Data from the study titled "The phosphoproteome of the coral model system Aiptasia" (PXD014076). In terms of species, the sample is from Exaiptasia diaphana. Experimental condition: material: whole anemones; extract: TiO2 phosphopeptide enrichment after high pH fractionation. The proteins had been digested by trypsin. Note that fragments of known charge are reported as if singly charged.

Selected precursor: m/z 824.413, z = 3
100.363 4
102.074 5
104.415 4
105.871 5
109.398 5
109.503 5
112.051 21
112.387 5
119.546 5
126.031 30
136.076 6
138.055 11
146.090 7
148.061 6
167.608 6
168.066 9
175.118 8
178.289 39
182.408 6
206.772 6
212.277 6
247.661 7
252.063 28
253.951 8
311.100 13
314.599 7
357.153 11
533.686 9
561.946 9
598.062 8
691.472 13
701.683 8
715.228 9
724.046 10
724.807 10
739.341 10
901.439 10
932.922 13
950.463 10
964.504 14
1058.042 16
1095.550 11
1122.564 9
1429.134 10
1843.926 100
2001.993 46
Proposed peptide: NNQLSAPPDKDPVMLINEYGQK
Assignment confidence: uncertain, 60%
Observed mass: 2470.217 Da
Explained peaks:
136.076,imm(Y)
357.153,b3
964.504,y8
1058.042,y19^2+
1095.550,y9
1843.926,y16
2001.993,y18